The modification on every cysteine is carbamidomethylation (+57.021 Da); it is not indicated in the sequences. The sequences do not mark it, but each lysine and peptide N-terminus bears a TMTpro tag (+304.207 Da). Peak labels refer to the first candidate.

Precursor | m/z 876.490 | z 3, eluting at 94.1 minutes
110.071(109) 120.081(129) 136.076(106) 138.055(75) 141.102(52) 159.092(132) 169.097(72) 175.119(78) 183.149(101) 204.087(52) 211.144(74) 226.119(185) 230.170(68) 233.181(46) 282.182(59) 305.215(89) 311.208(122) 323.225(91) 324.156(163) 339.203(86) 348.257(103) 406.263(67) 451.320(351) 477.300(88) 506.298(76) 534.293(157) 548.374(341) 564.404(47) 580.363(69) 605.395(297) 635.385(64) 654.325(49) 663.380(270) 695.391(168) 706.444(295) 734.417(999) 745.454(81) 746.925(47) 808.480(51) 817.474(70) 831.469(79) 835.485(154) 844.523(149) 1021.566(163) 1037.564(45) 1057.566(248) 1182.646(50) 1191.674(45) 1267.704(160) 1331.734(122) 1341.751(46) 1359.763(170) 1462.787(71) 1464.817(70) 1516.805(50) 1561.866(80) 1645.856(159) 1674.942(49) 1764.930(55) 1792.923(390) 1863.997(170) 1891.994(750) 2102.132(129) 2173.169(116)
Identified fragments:
451.320,y1+ +K
548.374,y2+ +P
605.395,y3+ +G
706.444,y4+ +T
835.485,y5+ +E
1021.566,y6+ +W
1191.674,y8+ +GL
1359.763,y10+ +PA
406.263,b1+ +T
477.300,b2+ +A
663.380,b3+ +W
734.417,b4+ +A
831.469,b5+ +P
1057.566,b7+ +PE
1267.704,b9+ +PL
817.474,y5-H2O+
1341.751,y10-H2O+
635.385,a3+
141.102,int(AP-CO)
169.097,int(AP)
183.149,int(PL-CO)
211.144,int(PL)
226.119,int(PAG)
282.182,int(LPA)
324.156,int(PPE)
339.203,int(LPAG)
534.293,int(PPEPL)
654.325,int(PAGLWE)
159.092,imm(W)
305.215,intact tag
Interpretation: TAWAPPEPLPAGLWETGPK via the M+1 peak
Est. probability: 90%
Lower-ranked matches: none in contention
Molecular formula: C112[13C]14H190N24[15N]4O32; Calculated mass: 2625.4452 Da; Precursor neutral mass: 2626.448 Da (M+1 peak)

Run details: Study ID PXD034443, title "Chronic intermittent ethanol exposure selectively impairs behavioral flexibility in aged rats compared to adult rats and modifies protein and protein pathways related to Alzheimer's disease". Sampled organism(s): Rattus norvegicus. Recorded for this sample: material: hippocampus; time: aged (70 weeks old at start); tmt mix: ethanol gavage and water gavage rats; fraction: 8. Proteolysis: trypsin. The data come from Q Exactive HF.